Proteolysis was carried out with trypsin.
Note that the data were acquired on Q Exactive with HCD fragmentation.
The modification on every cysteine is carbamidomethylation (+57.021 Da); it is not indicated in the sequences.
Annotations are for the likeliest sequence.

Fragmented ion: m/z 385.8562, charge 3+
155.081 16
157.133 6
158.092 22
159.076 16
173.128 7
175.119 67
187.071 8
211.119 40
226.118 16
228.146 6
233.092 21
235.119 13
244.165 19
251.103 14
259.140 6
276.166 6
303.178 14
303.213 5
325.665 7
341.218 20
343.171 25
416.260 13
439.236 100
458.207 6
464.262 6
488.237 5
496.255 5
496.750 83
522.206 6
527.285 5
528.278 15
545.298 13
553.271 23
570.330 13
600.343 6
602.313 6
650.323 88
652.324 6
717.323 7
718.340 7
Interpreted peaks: y1 +R = 175.12; y2 +T = 276.17; y4 +GY = 496.26; y5 +G = 553.27; y6 +P = 650.32; y6^2 = 325.67; y9^2 +DAR = 496.75; b7 = 717.32; y1-NH3 = 158.09; y2-NH3 = 259.14; y9-NH3^2 = 488.24; a2 = 251.10; int PG = 155.08; int DA-CO = 159.08; int DA = 187.07; int AR = 228.15; int DAR = 343.17
Possible sequences:
1) YDARPGGYTR	firm, 99%
Molecular formula: C50H74N16O16 | Monoisotopic mass: 1154.5469 Da | Mass error: -0.1 ppm | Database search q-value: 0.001